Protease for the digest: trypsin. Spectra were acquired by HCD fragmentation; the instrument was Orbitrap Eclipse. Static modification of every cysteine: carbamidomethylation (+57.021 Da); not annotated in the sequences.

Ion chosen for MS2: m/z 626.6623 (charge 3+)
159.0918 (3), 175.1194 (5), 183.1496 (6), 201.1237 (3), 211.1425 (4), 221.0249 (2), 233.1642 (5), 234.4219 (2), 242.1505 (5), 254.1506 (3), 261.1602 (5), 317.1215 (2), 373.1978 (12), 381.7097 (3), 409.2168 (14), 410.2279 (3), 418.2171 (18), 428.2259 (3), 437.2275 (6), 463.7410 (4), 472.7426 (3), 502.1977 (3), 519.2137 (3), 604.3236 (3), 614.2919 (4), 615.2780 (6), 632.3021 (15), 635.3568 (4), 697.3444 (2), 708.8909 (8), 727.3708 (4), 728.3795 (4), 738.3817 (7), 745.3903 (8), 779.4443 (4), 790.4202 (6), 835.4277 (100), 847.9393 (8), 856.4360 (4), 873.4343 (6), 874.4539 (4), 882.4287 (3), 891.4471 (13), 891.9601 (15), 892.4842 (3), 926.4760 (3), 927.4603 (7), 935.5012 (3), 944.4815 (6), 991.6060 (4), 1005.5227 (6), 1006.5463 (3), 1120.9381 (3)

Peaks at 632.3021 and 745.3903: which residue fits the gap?
The separation is 113.0882, consistent with leucine or isoleucine (L/I) at residue mass 113.0841.

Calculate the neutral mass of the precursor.
Using (m/z − 1.00728) × 3, the mass is 1876.965 Da.

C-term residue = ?
That is arginine (R).

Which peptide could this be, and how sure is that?
QGFGELLQAVPLTDSFR
Conf.: confident, 99%

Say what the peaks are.
175.1194 y1, 183.1496 internal PL-CO, 211.1425 internal PL, 242.1505 internal LQ, 409.2168 y3, 418.2171 y7++, 502.1977 b5-NH3, 519.2137 b5, 614.2919 b6-H2O, 615.2780 b6-NH3, 632.3021 b6, 727.3708 b7-H2O, 738.3817 y6, 745.3903 b7, 835.4277 y7, 856.4360 b8-NH3, 873.4343 b8, 926.4760 b9-H2O, 927.4603 b9-NH3, 944.4815 b9, 1005.5227 y9

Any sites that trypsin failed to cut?
No.

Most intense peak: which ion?
Peak m/z 835.4277 -> y7: the last 7 residues (PLTDSFR), charge 1+.